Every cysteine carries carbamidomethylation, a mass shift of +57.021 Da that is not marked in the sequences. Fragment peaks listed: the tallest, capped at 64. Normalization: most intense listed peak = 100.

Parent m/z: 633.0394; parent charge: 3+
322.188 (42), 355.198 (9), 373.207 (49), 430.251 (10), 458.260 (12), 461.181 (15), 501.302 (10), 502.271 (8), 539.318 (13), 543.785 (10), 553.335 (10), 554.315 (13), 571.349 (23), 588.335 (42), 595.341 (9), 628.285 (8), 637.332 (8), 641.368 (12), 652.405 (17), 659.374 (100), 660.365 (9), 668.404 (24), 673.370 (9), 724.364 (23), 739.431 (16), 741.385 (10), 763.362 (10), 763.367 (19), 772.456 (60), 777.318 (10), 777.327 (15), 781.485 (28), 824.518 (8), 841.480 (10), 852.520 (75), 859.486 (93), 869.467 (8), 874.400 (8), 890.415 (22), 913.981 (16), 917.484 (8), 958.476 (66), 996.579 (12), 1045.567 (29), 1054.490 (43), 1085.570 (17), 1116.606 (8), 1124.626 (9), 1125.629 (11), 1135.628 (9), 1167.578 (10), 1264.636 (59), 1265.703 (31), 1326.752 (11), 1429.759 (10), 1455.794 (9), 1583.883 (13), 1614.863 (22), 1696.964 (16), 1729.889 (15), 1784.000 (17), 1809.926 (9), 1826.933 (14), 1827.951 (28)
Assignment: ISLKEPIAWSLASKPEK
Confidence: 0.99
Modifications: none
Formula: C88H145N21O25
Precursor mass error: +12.8 ppm
Backbone bonds with an ion: 14 of 16
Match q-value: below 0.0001
Protein match: Cell surface protein SprA (sprA, A0A3M7TB84)
Position in protein: 823-839
Precursor neutral mass: 1896.096 Da
Interpreted peaks: 355.198 -> y(3)-H2O | 373.207 -> y(3) | 430.251 -> y(8)++ | 458.260 -> int SLKE | 501.302 -> y(4) | 553.335 -> b(5)-H2O | 554.315 -> b(5)-NH3 | 571.349 -> b(5) | 588.335 -> y(5) | 595.341 -> y(16)+++ | 641.368 -> y(6)-H2O | 659.374 -> y(6) | 668.404 -> b(6) | 772.456 -> y(7) | 781.485 -> b(7) | 841.480 -> y(8)-H2O | 852.520 -> b(8) | 859.486 -> y(8) | 1045.567 -> y(9) | 1116.606 -> y(10) | 1125.629 -> b(10) | 1326.752 -> y(12) | 1455.794 -> y(13) | 1583.883 -> y(14) | 1696.964 -> y(15) | 1784.000 -> y(16)

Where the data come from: The material is from Chryseobacterium nematophagum. Overnight culture supernatants were filtered and proteins precipitated with TCA, then digested with trypsin by FASP. Peptides were run by nanoLC on a C18 Aurora column coupled to a timsTOF HT in DDA-PASEF mode. Enzyme used for proteolysis: trypsin. MS instrument: timsTOF HT.